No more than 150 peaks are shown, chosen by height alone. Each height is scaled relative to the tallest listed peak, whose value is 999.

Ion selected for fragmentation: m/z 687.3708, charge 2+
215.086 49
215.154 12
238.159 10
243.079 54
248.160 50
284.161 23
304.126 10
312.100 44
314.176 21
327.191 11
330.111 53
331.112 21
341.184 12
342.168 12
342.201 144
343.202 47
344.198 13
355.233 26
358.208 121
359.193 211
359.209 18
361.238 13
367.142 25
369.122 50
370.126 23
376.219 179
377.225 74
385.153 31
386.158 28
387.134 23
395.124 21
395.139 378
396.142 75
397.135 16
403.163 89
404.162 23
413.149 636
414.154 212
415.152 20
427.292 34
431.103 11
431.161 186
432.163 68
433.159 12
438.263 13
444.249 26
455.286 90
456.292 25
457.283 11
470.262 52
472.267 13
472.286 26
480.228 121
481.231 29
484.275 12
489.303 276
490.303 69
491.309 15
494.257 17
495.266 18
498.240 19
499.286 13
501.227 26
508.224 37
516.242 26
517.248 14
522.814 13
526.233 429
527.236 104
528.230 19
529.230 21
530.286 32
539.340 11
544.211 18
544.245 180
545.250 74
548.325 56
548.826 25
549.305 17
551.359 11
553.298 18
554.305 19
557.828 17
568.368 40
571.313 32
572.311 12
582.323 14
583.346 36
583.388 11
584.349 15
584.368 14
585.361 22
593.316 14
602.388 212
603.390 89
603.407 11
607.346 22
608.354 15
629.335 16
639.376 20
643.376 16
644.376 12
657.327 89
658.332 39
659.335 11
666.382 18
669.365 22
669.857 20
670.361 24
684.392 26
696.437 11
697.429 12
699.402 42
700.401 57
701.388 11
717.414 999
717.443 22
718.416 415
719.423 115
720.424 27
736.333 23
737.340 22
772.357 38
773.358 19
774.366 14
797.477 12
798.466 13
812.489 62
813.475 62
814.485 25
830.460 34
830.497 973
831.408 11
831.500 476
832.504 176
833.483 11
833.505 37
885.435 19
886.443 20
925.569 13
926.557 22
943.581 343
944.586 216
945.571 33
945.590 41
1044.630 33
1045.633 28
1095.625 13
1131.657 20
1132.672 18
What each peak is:
mz,ion
248.160,y2
376.219,y3
489.303,y4
602.388,y5
717.414,y6
830.497,y7
943.581,y8
472.286,y8²⁺
1044.630,y9
522.814,y9²⁺
1131.657,y10
243.079,b2
330.111,b3
431.161,b4
544.245,b5
657.327,b6
772.357,b7
885.435,b8
358.208,y3-H2O
359.193,y3-NH3
584.368,y5-H2O
585.361,y5-NH3
699.402,y6-H2O
812.489,y7-H2O
813.475,y7-NH3
925.569,y8-H2O
926.557,y8-NH3
557.828,y10-NH3²⁺
607.346,y11-NH3²⁺
312.100,b3-H2O
413.149,b4-H2O
526.233,b5-H2O
215.086,a2
403.163,a4
629.335,a6
342.201,int LID
355.233,int LIQ
455.286,int LIDL
470.262,int DLIQ
331.112,b3 M+1
343.202,int LID M+1
359.209,y3-H2O M+1
377.225,y3 M+1
404.162,a4 M+1
414.154,b4-H2O M+1
432.163,b4 M+1
456.292,int LIDL M+1
490.303,y4 M+1
491.309,y4 M+2
527.236,b5-H2O M+1
545.250,b5 M+1
603.390,y5 M+1
658.332,b6 M+1
659.335,b6 M+2
718.416,y6 M+1
719.423,y6 M+2
720.424,y6 M+3
773.358,b7 M+1
774.366,b7 M+2
814.485,y7-NH3 M+1
831.500,y7 M+1
832.504,y7 M+2
833.505,y7 M+3
886.443,b8 M+1
944.586,y8 M+1
945.590,y8 M+2
1045.633,y9 M+1
Candidate sequences:
#1 C[+39.9949]VSTLIDLIQTK | likely, 75%
#2 other | unlikely, 25%

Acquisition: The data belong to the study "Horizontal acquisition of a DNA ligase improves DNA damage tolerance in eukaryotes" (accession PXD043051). Source species: Adineta vaga. Conditions of this sample: material: whole animal soluble protein extract. Digestion enzyme: trypsin. The instrument in this experiment was timsTOF Pro.